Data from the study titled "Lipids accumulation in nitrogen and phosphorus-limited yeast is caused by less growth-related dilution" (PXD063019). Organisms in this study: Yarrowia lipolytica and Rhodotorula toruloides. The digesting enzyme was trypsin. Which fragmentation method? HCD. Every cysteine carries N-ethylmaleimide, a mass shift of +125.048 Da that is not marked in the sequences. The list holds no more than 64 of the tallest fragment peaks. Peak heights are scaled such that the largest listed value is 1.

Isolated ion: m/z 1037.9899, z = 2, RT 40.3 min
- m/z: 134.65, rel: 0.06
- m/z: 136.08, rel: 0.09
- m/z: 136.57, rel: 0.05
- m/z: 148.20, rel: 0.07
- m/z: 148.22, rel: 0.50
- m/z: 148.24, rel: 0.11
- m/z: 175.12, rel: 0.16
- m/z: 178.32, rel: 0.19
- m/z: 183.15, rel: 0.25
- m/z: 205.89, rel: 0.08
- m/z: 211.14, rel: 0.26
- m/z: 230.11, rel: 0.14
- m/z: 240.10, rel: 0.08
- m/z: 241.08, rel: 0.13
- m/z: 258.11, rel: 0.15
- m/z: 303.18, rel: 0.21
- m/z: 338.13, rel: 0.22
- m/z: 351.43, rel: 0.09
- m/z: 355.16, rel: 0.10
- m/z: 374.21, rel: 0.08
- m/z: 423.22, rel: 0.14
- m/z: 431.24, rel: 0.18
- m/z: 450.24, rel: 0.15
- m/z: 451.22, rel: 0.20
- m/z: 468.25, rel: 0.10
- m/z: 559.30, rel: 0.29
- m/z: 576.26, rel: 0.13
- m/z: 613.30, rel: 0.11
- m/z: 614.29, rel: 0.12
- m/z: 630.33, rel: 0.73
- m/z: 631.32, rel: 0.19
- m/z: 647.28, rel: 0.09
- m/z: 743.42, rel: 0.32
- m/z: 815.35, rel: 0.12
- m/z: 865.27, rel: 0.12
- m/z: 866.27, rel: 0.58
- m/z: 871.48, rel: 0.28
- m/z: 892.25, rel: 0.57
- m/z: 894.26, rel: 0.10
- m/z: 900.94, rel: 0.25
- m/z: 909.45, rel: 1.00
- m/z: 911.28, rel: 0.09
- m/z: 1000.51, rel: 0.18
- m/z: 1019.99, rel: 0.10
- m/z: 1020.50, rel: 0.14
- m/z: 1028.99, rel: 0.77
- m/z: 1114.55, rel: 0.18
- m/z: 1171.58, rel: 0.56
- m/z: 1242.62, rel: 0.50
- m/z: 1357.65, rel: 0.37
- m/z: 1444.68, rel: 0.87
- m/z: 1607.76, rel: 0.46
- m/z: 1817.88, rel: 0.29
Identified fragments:
- Y immonium, 136.08
- y(1)+, 175.12
- internal PL-CO, 183.15
- internal PL, 211.14
- a(2)+, 230.11
- b(2)-H2O+, 240.10
- b(2)-NH3+, 241.08
- b(2)+, 258.11
- y(2)+, 303.18
- b(3)-NH3+, 338.13
- b(3)+, 355.16
- internal PLY, 374.21
- y(3)+, 431.24
- b(4)-H2O+, 450.24
- b(4)-NH3+, 451.22
- b(4)+, 468.25
- y(4)+, 559.30
- internal PLYSD, 576.26
- b(5)-H2O+, 613.30
- b(5)-NH3+, 614.29
- y(5)+, 630.33
- b(5)+, 631.32
- y(6)+, 743.42
- b(7)-H2O+, 815.35
- y(7)+, 871.48
- y(16)-NH3++, 900.94
- y(16)++, 909.45
- y(8)+, 1000.51
- precursor-H2O++, 1028.99
- y(9)+, 1114.55
- y(10)+, 1171.58
- y(11)+, 1242.62
- y(12)+, 1357.65
- y(13)+, 1444.68
- y(14)+, 1607.76
- y(16)+, 1817.88
Proposed sequence: QEPLYSDAGNEQIAQQQR (confident)
Theoretical neutral mass: 2073.9716 Da | Share of listed intensity explained: 77% | Observed mass: 2073.965 Da | Termini: one end was not made by the enzyme | Stretches of unproven order: Q1-E2